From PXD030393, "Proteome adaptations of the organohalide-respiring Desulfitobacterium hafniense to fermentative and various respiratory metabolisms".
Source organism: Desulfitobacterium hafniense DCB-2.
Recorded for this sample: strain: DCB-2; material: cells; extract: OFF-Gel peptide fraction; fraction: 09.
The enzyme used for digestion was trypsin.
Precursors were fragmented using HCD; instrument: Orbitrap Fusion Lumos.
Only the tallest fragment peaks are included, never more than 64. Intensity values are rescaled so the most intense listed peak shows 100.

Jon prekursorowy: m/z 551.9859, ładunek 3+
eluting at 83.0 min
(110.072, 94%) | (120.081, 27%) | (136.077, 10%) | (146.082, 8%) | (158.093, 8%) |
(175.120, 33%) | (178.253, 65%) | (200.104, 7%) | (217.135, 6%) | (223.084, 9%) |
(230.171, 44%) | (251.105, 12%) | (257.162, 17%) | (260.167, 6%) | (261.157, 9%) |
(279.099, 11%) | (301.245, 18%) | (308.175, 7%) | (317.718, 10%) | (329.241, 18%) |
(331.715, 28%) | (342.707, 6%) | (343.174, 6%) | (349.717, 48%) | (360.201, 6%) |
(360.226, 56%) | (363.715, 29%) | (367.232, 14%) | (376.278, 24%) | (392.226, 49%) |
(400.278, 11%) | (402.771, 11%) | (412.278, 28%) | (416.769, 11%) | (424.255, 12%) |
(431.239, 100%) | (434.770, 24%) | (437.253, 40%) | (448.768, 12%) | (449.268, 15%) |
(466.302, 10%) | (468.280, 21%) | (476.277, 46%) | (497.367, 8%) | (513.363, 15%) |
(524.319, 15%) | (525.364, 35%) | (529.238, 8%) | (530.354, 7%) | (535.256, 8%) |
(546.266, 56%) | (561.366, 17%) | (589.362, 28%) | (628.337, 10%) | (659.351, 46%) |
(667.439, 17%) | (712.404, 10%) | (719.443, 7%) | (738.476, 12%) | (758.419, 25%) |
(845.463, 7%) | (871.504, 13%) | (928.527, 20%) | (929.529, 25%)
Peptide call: (tmt)-VM(ox)IHGLVLDAQGR, probability 99%
Modified residues: a TMT 6/10/11-plex tag on the N-terminus and oxidation on M2 | Formula: C69[13C]4H125N20[15N]O20S | Theoretical neutral mass: 1652.9235 Da | Matched intensity: 54% | Backbone bonds with an ion: 11 of 12 | Protein: Valine--tRNA ligase (valS, B8FVG4) | Protein positions: 514-526 | Taxon: Desulfitobacterium hafniense | Measured neutral mass: 1652.936 Da | Residues whose order the peaks leave open: Q11-G12
Marked peaks:
175.120	y1
360.201	y3
431.239	y4
546.266	y5
659.351	y6
758.419	y7
871.504	y8
928.527	y9
329.241	b1
476.277	b2
589.362	b3
363.715	b4++
392.226	b5++
448.768	b6++
158.093	y1-NH3
343.174	y3-NH3
529.238	y5-NH3
412.278	b2-CH4SO
525.364	b3-CH4SO
719.443	b5-CH4SO
301.245	a1
561.366	a3
200.104	int AQ
308.175	int IHG
110.072	imm(H)
230.171	cleaved tag